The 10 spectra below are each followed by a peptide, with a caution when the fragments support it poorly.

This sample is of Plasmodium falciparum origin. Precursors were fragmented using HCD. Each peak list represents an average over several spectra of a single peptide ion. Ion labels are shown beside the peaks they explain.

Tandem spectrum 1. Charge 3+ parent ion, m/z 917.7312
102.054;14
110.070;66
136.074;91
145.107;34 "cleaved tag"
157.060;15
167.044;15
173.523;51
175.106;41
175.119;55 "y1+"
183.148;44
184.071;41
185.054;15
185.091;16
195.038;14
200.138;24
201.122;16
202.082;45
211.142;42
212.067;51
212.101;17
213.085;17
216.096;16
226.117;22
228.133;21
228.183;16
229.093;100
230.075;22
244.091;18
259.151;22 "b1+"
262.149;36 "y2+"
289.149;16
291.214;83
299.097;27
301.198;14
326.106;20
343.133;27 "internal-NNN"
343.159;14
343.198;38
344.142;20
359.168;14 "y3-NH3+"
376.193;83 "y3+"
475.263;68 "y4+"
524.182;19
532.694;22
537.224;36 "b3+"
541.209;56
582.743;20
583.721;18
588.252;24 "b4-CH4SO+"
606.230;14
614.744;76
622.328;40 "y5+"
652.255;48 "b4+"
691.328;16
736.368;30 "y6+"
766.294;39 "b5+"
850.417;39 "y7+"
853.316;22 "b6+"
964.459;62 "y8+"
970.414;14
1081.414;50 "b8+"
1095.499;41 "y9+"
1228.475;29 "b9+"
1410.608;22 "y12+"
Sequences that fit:
- [+144.1021]-NMM[+15.9949]DNSNNFISNNMNNNFVNSR, 55%
- [+144.1021]-NM[+15.9949]MDNSNNFISNNMNNNFVNSR, 40%
The peaks do not settle the modification site.

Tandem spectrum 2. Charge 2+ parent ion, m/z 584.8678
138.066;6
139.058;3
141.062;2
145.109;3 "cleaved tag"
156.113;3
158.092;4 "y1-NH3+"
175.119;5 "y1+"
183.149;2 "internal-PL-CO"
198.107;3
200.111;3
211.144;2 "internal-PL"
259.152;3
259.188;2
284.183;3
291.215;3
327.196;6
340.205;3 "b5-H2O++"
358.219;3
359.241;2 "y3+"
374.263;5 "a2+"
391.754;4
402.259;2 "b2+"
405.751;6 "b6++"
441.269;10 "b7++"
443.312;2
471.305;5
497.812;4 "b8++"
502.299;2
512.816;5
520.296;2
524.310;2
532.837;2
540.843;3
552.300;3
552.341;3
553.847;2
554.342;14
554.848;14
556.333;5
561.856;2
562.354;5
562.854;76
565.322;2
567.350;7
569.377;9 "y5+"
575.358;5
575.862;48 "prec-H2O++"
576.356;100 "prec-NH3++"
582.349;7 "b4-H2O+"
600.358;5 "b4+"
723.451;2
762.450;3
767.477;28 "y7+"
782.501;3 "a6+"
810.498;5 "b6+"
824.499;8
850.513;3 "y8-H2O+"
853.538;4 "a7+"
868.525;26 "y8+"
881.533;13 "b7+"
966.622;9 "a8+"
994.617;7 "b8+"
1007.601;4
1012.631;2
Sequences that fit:
- [+144.1021]-RTPTPLALR, 99%
Molecular formula: C49[13C]3H93N16[15N]O13

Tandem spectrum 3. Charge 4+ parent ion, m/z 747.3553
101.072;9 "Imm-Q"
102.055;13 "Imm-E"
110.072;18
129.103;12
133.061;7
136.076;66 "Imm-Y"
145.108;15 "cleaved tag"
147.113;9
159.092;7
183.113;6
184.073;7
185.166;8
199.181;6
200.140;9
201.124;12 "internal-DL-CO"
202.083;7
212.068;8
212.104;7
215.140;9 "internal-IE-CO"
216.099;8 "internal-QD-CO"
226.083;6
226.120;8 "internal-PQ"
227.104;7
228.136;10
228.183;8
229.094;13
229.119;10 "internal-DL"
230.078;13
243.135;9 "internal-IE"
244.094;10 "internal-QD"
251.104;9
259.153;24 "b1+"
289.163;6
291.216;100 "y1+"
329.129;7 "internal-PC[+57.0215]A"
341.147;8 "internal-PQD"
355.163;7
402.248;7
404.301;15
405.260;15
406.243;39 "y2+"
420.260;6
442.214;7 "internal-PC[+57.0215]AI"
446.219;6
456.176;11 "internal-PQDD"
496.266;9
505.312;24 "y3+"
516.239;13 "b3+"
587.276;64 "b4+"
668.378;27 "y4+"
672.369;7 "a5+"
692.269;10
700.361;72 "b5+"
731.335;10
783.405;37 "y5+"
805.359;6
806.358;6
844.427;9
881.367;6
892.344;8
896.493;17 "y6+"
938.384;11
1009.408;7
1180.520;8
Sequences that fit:
- [+144.1021]-NPC[+57.0215]AIPQDDLS[+79.9663]NEGIEIIDYVDK[+144.1021], 90%
Molecular formula: C120[13C]6H201N30[15N]2O47PS

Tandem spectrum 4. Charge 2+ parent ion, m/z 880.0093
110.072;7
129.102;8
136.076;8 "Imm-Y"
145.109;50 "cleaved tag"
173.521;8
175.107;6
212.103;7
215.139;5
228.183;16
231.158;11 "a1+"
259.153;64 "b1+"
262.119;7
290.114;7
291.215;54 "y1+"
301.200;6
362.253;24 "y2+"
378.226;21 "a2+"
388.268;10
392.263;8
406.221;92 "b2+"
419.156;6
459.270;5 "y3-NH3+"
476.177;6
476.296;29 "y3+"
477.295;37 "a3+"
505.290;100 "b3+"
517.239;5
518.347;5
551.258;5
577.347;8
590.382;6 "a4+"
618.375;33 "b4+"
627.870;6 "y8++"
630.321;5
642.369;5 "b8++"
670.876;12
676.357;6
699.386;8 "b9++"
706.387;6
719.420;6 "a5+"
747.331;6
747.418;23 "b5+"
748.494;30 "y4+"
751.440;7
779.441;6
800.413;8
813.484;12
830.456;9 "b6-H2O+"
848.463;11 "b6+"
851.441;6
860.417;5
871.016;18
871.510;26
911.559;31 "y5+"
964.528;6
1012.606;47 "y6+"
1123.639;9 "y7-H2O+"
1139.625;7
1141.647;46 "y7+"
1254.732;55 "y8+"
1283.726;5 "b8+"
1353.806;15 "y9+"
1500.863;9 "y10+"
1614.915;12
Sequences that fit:
- [+144.1021]-NFVLETYK[+144.1021]NAK[+144.1021], 99%
Molecular formula: C73[13C]9H131N18[15N]3O21

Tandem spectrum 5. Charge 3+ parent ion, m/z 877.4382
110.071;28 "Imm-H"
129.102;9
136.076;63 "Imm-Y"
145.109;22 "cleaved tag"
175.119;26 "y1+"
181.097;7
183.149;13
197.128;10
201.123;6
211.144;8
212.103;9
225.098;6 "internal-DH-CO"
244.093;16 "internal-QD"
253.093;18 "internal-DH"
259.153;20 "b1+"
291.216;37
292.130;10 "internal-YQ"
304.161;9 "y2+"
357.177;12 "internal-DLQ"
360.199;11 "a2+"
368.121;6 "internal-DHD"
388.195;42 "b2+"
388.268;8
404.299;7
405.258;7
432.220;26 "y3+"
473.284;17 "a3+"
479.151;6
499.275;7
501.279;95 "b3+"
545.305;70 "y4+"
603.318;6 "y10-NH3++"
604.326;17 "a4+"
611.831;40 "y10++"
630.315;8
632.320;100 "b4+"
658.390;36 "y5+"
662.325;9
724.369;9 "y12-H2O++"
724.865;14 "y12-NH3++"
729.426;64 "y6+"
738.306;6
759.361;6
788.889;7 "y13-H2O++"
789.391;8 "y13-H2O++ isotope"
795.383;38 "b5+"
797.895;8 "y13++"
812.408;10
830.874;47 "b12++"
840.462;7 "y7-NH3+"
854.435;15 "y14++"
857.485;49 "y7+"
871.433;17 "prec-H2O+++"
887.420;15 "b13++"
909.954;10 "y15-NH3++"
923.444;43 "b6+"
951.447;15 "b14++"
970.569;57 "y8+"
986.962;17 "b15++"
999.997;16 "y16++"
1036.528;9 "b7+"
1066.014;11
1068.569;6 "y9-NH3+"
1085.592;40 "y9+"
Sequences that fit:
- [+144.1021]-NELMYQLEQDHDLQAILQER, 99%
Molecular formula: C110[13C]3H180N31[15N]O38S

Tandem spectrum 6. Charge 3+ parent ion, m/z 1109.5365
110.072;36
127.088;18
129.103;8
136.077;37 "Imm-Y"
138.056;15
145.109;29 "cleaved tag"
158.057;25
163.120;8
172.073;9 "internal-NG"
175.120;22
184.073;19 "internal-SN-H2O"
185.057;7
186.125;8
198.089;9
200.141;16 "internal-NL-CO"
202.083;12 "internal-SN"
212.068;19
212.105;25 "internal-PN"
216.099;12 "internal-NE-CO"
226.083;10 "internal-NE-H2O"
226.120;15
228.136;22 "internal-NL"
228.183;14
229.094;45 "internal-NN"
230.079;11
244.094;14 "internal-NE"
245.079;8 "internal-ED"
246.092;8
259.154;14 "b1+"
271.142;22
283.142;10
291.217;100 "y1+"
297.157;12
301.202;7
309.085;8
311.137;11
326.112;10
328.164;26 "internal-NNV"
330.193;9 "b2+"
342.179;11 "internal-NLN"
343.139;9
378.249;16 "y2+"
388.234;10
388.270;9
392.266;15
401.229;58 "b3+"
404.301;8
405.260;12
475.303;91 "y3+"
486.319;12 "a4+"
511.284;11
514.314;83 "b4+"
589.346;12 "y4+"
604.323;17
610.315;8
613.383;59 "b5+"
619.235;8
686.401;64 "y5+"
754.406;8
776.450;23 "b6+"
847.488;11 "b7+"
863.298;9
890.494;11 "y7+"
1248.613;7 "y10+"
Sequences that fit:
- [+144.1021]-NAALVYASNNGMSSNLNNVNEDGFPNPSK[+144.1021], 99%
Molecular formula: C135[13C]6H220N40[15N]2O49S
Source protein: Niemann-Pick type C1-related protein (NCR1, Q8I266)

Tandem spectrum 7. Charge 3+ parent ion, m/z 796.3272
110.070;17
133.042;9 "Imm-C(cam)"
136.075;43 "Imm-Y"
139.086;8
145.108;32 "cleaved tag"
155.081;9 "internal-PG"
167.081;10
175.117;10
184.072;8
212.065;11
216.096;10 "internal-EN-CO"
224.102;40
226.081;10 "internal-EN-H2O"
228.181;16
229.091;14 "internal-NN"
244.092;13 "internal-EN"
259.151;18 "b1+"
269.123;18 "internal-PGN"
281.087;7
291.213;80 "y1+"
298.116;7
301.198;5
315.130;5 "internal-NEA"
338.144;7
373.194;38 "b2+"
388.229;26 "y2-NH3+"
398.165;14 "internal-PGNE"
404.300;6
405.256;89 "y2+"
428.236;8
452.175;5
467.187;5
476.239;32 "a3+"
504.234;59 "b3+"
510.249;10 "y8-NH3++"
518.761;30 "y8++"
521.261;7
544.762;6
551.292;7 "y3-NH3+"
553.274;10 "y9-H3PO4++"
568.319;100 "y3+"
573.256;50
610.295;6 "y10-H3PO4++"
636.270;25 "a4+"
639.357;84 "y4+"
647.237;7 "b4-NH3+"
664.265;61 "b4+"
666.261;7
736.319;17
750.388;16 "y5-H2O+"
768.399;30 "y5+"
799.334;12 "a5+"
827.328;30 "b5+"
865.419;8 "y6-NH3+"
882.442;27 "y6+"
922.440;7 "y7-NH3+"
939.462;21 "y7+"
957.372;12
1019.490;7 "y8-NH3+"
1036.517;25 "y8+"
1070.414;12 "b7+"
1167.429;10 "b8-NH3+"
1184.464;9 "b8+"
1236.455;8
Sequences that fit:
- [+144.1021]-NNMC[+57.0215]YENNS[+79.9663]PGNEAYNK[+144.1021], 99%
Molecular formula: C89[13C]6H144N27[15N]2O37PS2

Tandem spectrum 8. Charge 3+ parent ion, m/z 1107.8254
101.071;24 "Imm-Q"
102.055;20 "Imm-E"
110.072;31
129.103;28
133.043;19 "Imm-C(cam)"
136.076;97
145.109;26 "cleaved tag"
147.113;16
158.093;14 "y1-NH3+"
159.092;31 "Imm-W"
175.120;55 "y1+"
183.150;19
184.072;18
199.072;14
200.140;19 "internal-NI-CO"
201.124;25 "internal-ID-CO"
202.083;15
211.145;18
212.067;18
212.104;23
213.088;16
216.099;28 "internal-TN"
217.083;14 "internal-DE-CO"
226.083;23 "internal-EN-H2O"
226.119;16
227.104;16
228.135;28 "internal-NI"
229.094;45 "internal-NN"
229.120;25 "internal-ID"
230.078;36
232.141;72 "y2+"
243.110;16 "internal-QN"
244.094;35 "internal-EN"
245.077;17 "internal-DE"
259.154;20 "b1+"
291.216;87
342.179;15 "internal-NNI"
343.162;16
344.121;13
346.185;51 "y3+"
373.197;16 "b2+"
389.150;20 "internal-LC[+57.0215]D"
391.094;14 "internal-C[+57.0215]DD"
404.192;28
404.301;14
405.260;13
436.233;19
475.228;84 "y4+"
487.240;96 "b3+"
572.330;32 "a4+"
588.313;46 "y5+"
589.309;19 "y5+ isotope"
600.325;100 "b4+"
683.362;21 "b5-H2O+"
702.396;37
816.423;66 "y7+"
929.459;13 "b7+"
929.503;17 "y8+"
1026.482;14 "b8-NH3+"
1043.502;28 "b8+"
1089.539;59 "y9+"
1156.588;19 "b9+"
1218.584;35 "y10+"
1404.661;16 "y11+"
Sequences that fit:
- [+144.1021]-NNNITNNNLC[+57.0215]DDEQNWEC[+57.0215]IDLIENGR, 98%
Molecular formula: C131[13C]3H209N42[15N]O52S2

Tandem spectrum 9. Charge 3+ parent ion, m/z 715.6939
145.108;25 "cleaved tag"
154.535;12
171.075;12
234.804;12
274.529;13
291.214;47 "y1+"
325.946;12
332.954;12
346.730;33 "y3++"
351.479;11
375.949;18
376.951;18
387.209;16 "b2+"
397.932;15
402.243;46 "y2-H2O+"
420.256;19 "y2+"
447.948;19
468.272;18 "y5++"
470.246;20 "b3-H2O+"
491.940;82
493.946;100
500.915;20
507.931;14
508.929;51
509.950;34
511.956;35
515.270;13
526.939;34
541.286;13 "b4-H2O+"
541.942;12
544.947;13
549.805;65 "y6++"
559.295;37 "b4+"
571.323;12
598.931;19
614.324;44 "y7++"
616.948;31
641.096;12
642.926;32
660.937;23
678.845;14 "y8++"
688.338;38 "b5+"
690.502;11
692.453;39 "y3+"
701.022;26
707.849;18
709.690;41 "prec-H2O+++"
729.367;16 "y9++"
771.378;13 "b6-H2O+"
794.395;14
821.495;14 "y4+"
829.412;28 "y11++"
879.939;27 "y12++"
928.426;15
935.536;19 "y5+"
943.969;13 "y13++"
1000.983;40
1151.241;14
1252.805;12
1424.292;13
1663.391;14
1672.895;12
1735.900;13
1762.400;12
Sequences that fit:
- [+144.1021]-NQTAETEEYNEK[+144.1021]EK[+144.1021], 99%
Molecular formula: C82[13C]9H145N22[15N]3O34

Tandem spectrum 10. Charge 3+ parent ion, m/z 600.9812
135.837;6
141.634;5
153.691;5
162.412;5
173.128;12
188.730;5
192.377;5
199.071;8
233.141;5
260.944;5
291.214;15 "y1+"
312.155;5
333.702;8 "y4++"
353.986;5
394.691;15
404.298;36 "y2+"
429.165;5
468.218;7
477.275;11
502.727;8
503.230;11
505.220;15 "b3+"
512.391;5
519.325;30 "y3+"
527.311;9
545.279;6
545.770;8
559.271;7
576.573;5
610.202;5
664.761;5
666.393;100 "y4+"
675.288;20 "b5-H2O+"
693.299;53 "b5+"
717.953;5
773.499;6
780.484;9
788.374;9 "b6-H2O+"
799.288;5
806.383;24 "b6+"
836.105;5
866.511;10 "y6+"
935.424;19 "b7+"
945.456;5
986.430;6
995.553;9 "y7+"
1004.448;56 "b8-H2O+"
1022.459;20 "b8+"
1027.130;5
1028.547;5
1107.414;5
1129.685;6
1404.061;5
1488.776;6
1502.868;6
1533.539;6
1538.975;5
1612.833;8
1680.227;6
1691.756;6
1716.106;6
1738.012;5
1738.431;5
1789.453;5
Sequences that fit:
- [+144.1021]-MNDSTIESIFDIK[+144.1021], 99%
Molecular formula: C73[13C]6H129N17[15N]2O26S